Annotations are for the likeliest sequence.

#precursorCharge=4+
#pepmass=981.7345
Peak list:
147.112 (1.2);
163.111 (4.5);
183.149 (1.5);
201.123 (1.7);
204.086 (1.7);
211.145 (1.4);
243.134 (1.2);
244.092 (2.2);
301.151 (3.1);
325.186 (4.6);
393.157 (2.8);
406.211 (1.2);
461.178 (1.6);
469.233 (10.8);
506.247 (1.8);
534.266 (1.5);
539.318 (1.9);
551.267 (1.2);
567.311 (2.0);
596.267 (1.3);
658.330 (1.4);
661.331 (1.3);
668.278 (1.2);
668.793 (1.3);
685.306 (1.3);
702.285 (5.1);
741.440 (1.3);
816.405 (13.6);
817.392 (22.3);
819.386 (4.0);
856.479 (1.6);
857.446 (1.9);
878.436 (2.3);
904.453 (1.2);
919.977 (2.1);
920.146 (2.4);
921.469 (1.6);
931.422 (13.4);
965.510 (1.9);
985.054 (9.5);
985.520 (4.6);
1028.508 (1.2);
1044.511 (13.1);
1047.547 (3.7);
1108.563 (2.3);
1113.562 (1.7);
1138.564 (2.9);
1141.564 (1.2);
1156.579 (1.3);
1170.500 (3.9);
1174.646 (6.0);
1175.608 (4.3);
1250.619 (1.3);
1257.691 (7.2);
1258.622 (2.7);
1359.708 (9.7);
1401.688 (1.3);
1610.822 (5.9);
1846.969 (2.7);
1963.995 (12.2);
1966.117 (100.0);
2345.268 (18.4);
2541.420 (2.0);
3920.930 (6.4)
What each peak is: 147.112 (y1), 301.151 (b4), 406.211 (y3), 461.178 (b5), 534.266 (y4), 702.285 (b8), 816.405 (y7), 904.453 (y16-NH3^2+), 931.422 (y8), 1044.511 (y9), 1175.608 (y21-NH3^2+), 1610.822 (y14)
Sequence: SGGVC[+57.0215]GPSPPC[+57.0215]ITTVSVNESLLTPLNLEIDPNAQC[+57.0215]VK
Confidence: very likely, 90%
Elemental formula: C166H275N45O58S3 | Share of listed intensity explained: 18% | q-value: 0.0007 | Neutral mass: 3922.909 Da | Order not shown by the fragments: S1-V4, G6-S8, P9-T23, P24-E28, P31-A33, C35-V36

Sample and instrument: The biological material was derived from Homo sapiens. FFPE kidney sections on PEN slides, deparaffinized; glomeruli laser-microdissected; proteins extracted by heating at 98°C in Tris/zwittergent, reduced with TCEP, alkylated with iodoacetamide, digested with trypsin/LysC; label-free LC-MS/MS on Q Exactive. Sample conditions: material: kidney glomeruli (laser-microdissected, FFPE biopsy); clinical group: minimal change disease. Digestion: trypsin. Analysis was carried out on Q Exactive.